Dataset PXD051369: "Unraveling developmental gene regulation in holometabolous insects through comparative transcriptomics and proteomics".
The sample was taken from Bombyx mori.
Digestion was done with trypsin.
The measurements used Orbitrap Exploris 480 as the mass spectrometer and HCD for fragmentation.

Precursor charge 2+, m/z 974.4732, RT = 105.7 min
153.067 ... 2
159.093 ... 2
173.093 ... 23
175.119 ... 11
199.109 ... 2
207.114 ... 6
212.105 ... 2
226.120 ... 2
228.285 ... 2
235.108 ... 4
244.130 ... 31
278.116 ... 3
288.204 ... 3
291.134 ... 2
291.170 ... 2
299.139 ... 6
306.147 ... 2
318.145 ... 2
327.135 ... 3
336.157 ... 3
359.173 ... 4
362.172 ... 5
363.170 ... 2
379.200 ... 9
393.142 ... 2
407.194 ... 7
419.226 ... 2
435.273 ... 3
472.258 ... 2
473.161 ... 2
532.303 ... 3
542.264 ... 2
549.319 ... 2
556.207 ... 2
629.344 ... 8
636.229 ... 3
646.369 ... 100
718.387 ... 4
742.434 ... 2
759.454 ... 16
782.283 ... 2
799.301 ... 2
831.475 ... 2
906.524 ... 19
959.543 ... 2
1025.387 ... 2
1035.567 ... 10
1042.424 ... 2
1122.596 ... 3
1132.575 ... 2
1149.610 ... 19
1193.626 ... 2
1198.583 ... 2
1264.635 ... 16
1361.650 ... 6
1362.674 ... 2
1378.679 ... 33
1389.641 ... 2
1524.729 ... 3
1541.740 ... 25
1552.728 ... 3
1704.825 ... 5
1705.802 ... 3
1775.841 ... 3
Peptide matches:
1. TAAYYNDNEFIPNFIR (90%)
PTMs: none
Elemental formula: C90H126N22O27
Error: +8.0 ppm
Share of listed intensity explained: 86%
Backbone bonds with an ion: 14 of 15
Observed mass: 1946.932 Da
Annotated peaks: 173.093 b2, 175.119 y1, 207.114 int. AY-CO, 212.105 int. PN, 226.120 b3-H2O, 235.108 int. AY, 244.130 b3, 278.116 int. YN, 288.204 y2, 299.139 int. YY-CO, 306.147 int. AAY, 327.135 int. YY, 359.173 int. PNF, 379.200 a4, 393.142 int. YND, 407.194 b4, 435.273 y3, 472.258 int. FIPN, 473.161 int. NDNE, 549.319 y4, 556.207 int. YYND, 629.344 y5-NH3, 646.369 y5, 742.434 y6-NH3, 759.454 y6, 906.524 y7, 1025.387 b9-NH3, 1035.567 y8, 1042.424 b9, 1132.575 y9-NH3, 1149.610 y9, 1264.635 y10, 1361.650 y11-NH3, 1378.679 y11, 1524.729 y12-NH3, 1541.740 y12, 1775.841 y14